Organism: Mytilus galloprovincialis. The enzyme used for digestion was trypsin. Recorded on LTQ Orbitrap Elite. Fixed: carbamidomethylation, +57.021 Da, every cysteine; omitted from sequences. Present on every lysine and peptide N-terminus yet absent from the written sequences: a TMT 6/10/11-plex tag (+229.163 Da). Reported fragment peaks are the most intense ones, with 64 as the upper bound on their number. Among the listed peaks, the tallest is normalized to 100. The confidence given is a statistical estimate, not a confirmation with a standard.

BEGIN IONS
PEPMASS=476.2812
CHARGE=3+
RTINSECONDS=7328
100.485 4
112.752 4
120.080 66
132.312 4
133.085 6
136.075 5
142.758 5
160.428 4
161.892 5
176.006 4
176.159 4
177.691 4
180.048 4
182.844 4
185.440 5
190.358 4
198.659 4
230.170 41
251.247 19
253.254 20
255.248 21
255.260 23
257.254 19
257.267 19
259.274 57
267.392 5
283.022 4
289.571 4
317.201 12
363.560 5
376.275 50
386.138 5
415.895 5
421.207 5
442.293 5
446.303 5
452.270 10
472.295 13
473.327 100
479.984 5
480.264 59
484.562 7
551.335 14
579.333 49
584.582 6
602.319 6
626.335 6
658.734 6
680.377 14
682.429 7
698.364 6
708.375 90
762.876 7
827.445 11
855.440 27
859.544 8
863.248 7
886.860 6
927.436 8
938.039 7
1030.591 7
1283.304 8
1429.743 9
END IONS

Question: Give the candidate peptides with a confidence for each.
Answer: SYVEFVPK
Match probability: 0.99

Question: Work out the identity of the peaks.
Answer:
376.275,y1 +K
473.327,y2 +P
317.201,b1 +S
480.264,b2 +Y
579.333,b3 +V
708.375,b4 +E
855.440,b5 +F
452.270,a2
551.335,a3
680.377,a4
827.445,a5
120.080,imm. F
136.075,imm. Y
230.170,cleaved tag